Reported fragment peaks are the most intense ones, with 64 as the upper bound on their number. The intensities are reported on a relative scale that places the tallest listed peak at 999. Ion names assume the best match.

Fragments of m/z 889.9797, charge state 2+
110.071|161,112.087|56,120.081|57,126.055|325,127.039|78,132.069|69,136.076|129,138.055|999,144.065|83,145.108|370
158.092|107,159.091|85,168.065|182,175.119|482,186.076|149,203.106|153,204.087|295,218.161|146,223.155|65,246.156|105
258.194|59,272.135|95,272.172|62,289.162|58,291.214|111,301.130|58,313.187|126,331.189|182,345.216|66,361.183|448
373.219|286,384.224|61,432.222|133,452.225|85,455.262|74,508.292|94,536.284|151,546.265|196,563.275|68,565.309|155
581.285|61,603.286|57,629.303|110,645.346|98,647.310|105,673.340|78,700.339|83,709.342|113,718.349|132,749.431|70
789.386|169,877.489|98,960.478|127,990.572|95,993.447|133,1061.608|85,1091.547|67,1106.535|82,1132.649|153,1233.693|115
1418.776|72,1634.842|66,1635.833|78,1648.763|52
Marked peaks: [(175.119, "y1"), (289.162, "y2"), (452.225, "y3"), (565.309, "y4"), (749.431, "y6"), (877.489, "y7"), (990.572, "y8"), (1061.608, "y9"), (1132.649, "y10"), (1233.693, "y11"), (1418.776, "y13"), (246.156, "b1"), (361.183, "b2"), (432.222, "b3"), (546.265, "b4"), (647.310, "b5"), (718.349, "b6"), (789.386, "b7"), (158.092, "y1-17"), (272.135, "y2-17"), (629.303, "b5-18"), (700.339, "b6-18"), (218.161, "a1"), (313.187, "int. ALQ"), (384.224, "int. AALQ"), (112.087, "imm(R-17)"), (136.076, "imm(Y)"), (145.108, "tag ion")]
Peptide call: [+144.1021]-TDANTAALQAILYNR (0.99)
Modifications: an iTRAQ 4-plex tag on the N-terminus
Backbone bonds with an ion: 13 of 14
Neutral mass: 1777.945 Da

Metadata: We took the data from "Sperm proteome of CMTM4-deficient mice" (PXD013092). The sample was taken from Mus musculus. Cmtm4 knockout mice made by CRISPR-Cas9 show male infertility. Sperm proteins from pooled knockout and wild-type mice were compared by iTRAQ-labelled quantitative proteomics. Recorded for this sample: material: sperm; itraq mix: Cmtm4 knockout and wild type. Proteins were digested with trypsin. The mass spectrometer used for acquisition was Q Exactive.